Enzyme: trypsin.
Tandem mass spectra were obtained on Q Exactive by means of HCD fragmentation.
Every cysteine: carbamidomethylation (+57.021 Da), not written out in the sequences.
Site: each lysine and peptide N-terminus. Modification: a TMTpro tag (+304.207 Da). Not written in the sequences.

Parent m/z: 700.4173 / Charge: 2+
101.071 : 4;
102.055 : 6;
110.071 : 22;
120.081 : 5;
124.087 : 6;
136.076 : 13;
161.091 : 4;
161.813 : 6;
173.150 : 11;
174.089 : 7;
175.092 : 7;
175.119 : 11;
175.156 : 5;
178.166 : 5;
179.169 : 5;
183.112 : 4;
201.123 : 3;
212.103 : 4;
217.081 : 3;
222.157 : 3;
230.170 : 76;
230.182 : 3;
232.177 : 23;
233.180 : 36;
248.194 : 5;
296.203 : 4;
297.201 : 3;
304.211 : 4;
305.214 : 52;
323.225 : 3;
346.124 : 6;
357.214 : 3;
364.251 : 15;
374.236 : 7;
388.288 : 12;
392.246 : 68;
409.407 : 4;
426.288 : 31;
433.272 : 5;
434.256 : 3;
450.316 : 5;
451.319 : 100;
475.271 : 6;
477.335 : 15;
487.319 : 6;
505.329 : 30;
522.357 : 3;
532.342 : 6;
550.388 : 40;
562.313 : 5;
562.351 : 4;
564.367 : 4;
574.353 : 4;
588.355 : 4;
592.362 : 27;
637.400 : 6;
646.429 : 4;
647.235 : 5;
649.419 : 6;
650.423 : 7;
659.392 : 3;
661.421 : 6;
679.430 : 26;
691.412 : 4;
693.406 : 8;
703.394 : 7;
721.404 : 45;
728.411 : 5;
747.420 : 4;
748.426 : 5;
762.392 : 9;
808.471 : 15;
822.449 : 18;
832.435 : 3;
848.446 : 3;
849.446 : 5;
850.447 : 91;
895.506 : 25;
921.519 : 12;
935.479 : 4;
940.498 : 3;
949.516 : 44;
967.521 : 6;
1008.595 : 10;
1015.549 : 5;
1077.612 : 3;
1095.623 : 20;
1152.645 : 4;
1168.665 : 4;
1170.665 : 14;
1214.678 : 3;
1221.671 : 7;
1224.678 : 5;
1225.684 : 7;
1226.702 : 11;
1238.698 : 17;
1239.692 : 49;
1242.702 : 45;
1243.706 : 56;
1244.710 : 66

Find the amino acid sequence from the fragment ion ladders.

The precursor has m/z 700.4173 and charge 2+, which gives a neutral mass of 1398.820 Da.

y ladder, starting at 19.018 for water plus a proton, read from the C-terminus:
y1 451.319: +432.301 = K(+304.21)
y2 550.388: +99.069 = V
y3 679.430: +129.042 = E
y4 808.471: +129.041 = E
y5 895.506: +87.035 = S
y6 1008.595: +113.089 = L/I
Gap between the last y ion and the whole peptide (MH+): 391.23 = S with the terminal +304.21

b ladder, read from the N-terminal end, beginning with a proton (1.007):
b1 392.246: +391.239 = S with the terminal +304.21
b2 505.329: +113.083 = L/I
b3 592.362: +87.033 = S
b4 721.404: +129.042 = E
b5 850.447: +129.043 = E
b6 949.516: +99.069 = V
Step from the final b ion to the whole peptide (MH+ - H2O): 432.30 = K(+304.21)

So the match is SLSEEVK, and its mass works out to 1398.822 Da. The ladders do not distinguish L from I.

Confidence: 0.99
Marked peaks:
102.06  E immonium
305.21  whole tag
346.12  int. SEE
364.25  a1
392.25  b1
451.32  y1
477.34  a2
487.32  b2-H2O
505.33  b2
550.39  y2
564.37  a3
574.35  b3-H2O
592.36  b3
661.42  y3-H2O
679.43  y3
691.41  prec-H2O(2+)
693.41  a4
703.39  b4-H2O
721.40  b4
808.47  y4
822.45  a5
832.44  b5-H2O
850.45  b5
895.51  y5
921.52  a6
949.52  b6
1008.60  y6